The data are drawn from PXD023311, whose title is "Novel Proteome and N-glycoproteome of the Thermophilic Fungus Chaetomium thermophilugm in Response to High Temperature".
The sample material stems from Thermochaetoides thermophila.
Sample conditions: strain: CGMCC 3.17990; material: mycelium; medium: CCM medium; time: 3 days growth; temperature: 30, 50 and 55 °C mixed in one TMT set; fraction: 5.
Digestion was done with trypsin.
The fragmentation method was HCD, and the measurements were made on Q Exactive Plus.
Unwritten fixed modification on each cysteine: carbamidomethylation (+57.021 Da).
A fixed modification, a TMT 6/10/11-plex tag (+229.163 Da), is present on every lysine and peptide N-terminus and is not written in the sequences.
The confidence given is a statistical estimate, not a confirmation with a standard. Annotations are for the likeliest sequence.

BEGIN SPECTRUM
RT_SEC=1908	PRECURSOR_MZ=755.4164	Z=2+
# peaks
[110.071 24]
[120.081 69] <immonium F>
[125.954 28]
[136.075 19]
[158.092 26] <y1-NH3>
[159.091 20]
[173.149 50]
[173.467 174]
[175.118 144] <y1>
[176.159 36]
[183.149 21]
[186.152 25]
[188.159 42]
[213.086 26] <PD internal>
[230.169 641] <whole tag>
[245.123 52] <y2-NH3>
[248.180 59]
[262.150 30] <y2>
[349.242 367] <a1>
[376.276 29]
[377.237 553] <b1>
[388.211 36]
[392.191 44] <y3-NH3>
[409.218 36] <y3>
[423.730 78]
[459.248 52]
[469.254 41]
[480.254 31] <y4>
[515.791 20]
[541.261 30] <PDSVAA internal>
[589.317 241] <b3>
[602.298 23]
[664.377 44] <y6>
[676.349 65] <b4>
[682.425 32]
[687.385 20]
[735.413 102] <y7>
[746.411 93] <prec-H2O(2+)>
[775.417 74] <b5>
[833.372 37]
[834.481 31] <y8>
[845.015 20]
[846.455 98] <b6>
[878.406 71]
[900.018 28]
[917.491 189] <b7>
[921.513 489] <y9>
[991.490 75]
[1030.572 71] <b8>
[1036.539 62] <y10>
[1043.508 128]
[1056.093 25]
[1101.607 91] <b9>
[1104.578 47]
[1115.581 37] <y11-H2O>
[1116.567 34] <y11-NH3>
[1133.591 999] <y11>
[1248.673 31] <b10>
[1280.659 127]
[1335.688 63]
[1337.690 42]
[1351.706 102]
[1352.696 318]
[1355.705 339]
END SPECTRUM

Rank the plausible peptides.
FPDSVAALAFSR
Probability correct: 0.99
Alternatives: none